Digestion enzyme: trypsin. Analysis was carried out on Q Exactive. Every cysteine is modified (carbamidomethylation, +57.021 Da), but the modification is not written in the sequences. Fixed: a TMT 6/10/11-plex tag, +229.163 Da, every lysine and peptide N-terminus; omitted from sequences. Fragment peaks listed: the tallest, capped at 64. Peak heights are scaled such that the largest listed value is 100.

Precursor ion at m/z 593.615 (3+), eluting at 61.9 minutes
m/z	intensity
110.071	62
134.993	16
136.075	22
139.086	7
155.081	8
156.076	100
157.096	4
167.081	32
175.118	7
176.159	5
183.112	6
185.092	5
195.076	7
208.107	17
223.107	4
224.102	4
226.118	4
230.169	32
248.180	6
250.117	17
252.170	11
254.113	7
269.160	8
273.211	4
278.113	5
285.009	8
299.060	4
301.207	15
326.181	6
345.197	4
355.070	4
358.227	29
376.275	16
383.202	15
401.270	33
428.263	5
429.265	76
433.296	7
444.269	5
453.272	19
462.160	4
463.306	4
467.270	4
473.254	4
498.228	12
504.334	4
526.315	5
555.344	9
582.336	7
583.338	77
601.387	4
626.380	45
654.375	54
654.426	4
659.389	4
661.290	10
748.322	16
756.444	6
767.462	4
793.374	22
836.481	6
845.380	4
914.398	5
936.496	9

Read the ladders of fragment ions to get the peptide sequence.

The precursor ion (m/z 593.615, charge 3+) has a neutral mass of 1777.823 Da.

The y ladder begins at 19.018 (water plus a proton) and is read from the C-terminus:
y1 156.076: +137.058 = H
y2 269.160: +113.084 = L/I
y3 326.181: +57.021 = G
y4 383.202: +57.021 = G
y5 498.228: +115.026 = D
y6 661.290: +163.062 = Y
y7 748.322: +87.032 = S
y8 845.380: +97.058 = P
From the last y ion to the intact peptide (MH+): 933.45 = residues left unassigned

b ions, from the N-terminus, starting at a proton (1.007):
b1 301.207: +300.200 = A with the terminal +229.16
b2 358.227: +57.020 = G
b3 429.265: +71.038 = A
b4 526.315: +97.050 = P
b5 583.338: +57.023 = G
b6 654.375: +71.037 = A
b7 767.462: +113.087 = L/I

Joining the ladders at b 767.462 and y 845.380: 167.00 = S(+79.97)

It matches AGAPGALS(ph)PSYDGGLH, which is 1777.824 Da by calculation. Telling L from I takes more than these masses.

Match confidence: almost certain, 99%
Peak annotations:
110.07 → immonium H
136.08 → immonium Y
155.08 → internal PG
156.08 → y(1)+
157.10 → internal PS-CO
167.08 → internal PS-H2O
185.09 → internal PS
226.12 → internal GAP
230.17 → tag ion
269.16 → y(2)+
273.21 → a(1)+
301.21 → b(1)+
326.18 → y(3)+
358.23 → b(2)+
383.20 → y(4)+
401.27 → a(3)+
429.27 → b(3)+
498.23 → y(5)+
526.32 → b(4)+
555.34 → a(5)+
583.34 → b(5)+
626.38 → a(6)+
654.38 → b(6)+
661.29 → y(6)+
748.32 → y(7)+
767.46 → b(7)+
836.48 → b(8)-H3PO4+
845.38 → y(8)+
914.40 → y(9)-H3PO4+